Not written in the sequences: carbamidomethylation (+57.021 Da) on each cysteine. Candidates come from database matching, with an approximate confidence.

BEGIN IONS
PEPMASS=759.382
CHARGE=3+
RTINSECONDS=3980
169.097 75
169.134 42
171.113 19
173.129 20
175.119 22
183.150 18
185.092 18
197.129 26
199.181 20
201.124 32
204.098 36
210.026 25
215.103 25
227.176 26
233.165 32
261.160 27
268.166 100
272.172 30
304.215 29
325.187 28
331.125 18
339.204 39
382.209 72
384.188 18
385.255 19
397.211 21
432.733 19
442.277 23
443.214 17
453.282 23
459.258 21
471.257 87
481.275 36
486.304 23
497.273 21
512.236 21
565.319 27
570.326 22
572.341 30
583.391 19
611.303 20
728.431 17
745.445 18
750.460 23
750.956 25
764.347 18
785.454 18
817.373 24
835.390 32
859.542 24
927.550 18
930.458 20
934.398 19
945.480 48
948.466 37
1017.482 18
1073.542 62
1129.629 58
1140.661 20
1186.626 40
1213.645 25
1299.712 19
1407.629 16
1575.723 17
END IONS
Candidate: FLEGTDTALSAGDEVSIVPAVAGG (90%)
Modifications: none
Elemental formula: C99H158N24O37
Calculated mass: 2275.1220 Da
Intensity explained: 29%
Bonds covered: 8 of 23
Order taken from the database: F1-L2, E3-T7, S10-E14, V15-I17, P19-V21, A22-G24
Explained peaks:
204.098,y3
233.165,a2
261.160,b2
268.166,internal-VPA
331.125,internal-SAGD
339.204,internal-PAVA
471.257,y6
570.326,y7
764.347,b7
817.373,b8-H2O
835.390,b8
930.458,b9-H2O
948.466,b9
1017.482,b10-H2O
1407.629,b14
1575.723,b16-H2O

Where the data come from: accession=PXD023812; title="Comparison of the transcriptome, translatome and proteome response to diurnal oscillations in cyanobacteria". Organism of origin: Synechocystis sp. PCC 6803 substr. GT-I. The sample: strain: PCC 6803 substrain GT-I; material: cells; medium: BG-11; setting: turbidostat photobioreactor, artificial day-night light regime, 7% CO2. Enzymatic digestion was performed using trypsin. How were the spectra acquired? On Q Exactive HF, using HCD.